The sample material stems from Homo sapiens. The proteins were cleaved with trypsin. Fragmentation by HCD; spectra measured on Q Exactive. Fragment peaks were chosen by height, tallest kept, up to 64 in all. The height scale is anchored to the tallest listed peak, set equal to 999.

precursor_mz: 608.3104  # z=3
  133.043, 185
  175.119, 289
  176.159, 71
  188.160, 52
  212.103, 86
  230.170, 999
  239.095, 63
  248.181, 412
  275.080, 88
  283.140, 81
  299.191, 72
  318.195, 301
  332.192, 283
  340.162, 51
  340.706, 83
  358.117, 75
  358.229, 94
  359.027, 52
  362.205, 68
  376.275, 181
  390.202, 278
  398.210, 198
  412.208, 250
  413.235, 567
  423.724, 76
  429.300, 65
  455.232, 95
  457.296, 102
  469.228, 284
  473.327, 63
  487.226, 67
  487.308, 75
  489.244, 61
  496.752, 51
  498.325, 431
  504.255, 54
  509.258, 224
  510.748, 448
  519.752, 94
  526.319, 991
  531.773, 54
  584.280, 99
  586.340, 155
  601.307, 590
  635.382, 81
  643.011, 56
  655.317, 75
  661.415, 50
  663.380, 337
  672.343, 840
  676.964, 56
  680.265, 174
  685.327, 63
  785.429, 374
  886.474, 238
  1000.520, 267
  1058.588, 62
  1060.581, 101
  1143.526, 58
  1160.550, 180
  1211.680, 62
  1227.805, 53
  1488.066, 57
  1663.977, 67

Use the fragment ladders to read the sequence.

The uncharged mass of the precursor at m/z 608.3104 (3+) is 1821.909 Da.

Here is the y series, read from the C-terminus and starting from water plus a proton (19.018):
y1 175.119: +156.101 = R
y 504.255: +329.136 = an unassigned stretch
y 601.307: +97.052 = P
y 672.343: +71.036 = A
y 785.429: +113.086 = L/I
y 886.474: +101.045 = T
y 1000.520: +114.046 = N
y 1160.550: +160.030 = C(+57.02)
End of the y ladder to MH+: 662.37 = an unassigned stretch

Beginning at a proton (1.007), read the b ions from the N-terminus:
b1 299.191: +298.184 = S(-18.01) with the terminal +229.16
b2 413.235: +114.044 = N
b3 526.319: +113.084 = L/I
b4 663.380: +137.061 = H

These singly charged ions give only part of the sequence: (tmt)-S(-h2o)NLHC(cam)NTLAP[329.136]R. I and L are not distinguished.

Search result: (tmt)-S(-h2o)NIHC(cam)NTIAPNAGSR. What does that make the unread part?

329.136 = NAGS (calculated 329.134)
The peptide's calculated mass is 1821.911 Da.

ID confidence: 90%
Peak labels: 133.043: imm C(cam), 175.119: y1, 212.103: int PN, 230.170: whole tag, 275.080: int C(cam)N, 283.140: int APN, 299.191: b1, 332.192: b4++, 340.162: int PNAG, 412.208: b5++, 413.235: b2, 469.228: b6++, 487.226: y5-NH3, 498.325: a3, 504.255: y5, 510.748: b7-H2O++, 519.752: b7++, 526.319: b3, 584.280: y6-NH3, 601.307: y6, 635.382: a4, 655.317: y7-NH3, 663.380: b4, 672.343: y7, 785.429: y8, 886.474: y9, 1000.520: y10, 1143.526: y11-NH3, 1160.550: y11